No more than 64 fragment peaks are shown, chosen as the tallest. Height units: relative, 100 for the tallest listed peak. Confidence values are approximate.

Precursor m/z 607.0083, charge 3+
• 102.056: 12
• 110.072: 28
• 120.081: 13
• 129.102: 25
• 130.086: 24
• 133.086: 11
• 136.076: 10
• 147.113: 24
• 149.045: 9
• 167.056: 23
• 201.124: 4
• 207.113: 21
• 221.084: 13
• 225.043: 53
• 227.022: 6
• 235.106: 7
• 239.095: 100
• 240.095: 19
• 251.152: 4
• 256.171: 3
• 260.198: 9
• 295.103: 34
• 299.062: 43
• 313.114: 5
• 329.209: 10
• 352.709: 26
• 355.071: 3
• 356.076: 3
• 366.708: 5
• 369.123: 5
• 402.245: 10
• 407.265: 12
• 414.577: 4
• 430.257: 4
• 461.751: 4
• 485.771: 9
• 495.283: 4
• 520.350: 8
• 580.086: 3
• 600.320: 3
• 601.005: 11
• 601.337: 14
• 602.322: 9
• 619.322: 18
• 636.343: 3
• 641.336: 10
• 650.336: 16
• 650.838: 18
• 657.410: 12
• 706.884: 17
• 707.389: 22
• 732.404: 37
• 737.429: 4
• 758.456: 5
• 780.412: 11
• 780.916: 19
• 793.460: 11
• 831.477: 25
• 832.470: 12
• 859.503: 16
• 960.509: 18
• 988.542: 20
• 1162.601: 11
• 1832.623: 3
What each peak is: y1 = 147.113 | y2 = 260.198 | y3 = 407.265 | y4 = 520.350 | y5 = 657.410 | y5^2 = 329.209 | y6 = 758.456 | y7 = 859.503 | y7^2 = 430.257 | y8 = 988.542 | b2 = 235.106 | b5 = 619.322 | b6 = 732.404 | b6^2 = 366.708 | b7 = 831.477 | b8 = 960.509 | b10 = 1162.601 | b11^2 = 650.336 | b12^2 = 706.884 | b13^2 = 780.412 | y1-18 = 129.102 | y1-17 = 130.086 | y8-18^2 = 485.771 | b11-18^2 = 641.336 | a2 = 207.113 | precursor-18^3 = 601.005 | precursor-17^3 = 601.337 | internal-HL = 251.152 | imm E = 102.056 | imm H = 110.072 | imm F = 120.081 | b11^2 isotope = 650.838 | b12^2 isotope = 707.389 | b13^2 isotope = 780.916
Match: SFLRDLVETTHLFLK (very strong, 99%)
Matched intensity: 54% | Bonds covered: 11 of 14 | Taxon: Homo sapiens | Neutral mass: 1818.003 Da

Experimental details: The material is from Homo sapiens. Sample details: strain: Jurkat; extract: K-GG peptide immunoprecipitation; method: SILAC triple labelling (light/medium/heavy), basic reversed-phase fractionation; fraction: basic reversed-phase fraction 5. The digest was prepared with trypsin. Method used for fragmentation: HCD.